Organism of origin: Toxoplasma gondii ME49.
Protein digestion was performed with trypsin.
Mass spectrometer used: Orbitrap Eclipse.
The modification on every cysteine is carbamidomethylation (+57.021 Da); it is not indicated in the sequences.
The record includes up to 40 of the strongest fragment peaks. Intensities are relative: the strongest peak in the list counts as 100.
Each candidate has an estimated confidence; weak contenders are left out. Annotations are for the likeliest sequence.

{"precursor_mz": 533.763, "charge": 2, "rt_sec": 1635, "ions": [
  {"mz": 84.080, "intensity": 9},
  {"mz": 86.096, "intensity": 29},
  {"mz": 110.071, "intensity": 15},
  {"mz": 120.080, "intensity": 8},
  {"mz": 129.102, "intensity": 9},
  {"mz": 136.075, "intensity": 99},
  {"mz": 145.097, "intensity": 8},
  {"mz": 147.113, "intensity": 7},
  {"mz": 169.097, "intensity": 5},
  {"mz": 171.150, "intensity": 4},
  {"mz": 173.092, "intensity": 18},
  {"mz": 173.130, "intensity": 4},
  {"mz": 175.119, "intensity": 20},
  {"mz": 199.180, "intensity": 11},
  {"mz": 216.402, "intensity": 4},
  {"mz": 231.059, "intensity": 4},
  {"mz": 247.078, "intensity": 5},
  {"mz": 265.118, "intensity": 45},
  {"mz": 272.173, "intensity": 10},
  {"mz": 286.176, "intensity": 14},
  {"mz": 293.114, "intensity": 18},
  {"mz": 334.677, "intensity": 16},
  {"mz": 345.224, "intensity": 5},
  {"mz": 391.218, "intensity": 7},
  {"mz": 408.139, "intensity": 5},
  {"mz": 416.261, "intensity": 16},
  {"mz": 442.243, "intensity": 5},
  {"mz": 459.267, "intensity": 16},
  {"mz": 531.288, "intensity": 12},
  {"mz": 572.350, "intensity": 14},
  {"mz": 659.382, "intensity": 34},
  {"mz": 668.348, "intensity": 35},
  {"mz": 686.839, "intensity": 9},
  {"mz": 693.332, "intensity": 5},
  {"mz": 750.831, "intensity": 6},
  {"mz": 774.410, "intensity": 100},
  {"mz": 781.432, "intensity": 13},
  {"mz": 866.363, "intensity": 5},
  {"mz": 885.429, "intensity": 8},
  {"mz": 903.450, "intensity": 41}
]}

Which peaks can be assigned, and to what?
- 175.119: y1+
- 345.224: y3+
- 459.267: y4+
- 572.350: y5+
- 659.382: y6+
- 774.410: y7+
- 903.450: y8+
- 293.114: b2+
- 408.139: b3+
- 442.243: y4-NH3+
- 265.118: a2+
- 86.096: Imm-L/I
- 136.075: Imm-Y

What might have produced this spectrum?
YEDSINAVR
P(correct): 99%